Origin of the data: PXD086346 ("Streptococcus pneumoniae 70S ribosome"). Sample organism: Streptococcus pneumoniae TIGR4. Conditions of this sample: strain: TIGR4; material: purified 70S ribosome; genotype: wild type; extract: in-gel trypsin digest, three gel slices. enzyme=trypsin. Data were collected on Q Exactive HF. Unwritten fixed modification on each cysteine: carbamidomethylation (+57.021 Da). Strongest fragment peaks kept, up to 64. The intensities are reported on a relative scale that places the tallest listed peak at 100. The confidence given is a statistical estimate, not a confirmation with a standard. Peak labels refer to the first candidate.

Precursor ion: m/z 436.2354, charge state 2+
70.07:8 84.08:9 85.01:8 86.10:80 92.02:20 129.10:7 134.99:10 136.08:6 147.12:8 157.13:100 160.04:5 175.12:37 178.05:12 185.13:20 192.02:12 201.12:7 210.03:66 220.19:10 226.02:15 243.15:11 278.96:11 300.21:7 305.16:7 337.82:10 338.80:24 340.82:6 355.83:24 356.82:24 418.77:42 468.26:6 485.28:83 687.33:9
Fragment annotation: 70.07 imm. P, 86.10 imm. L/I, 157.13 a2, 175.12 y1, 185.13 b2, 201.12 LS internal, 243.15 y4++, 485.28 y4
Sequences that fit:
  ALSDPNVR: good
Modifications: none
Precursor error: +0.4 ppm
Backbone bonds with an ion: 3 of 7
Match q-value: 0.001
Source protein: Protein DltD (dltD, A0A0H2US53)
Protein positions: 52-59
Protein's organism: Streptococcus pneumoniae
Order taken from the database: A1-L2, S3-D4, P5-V7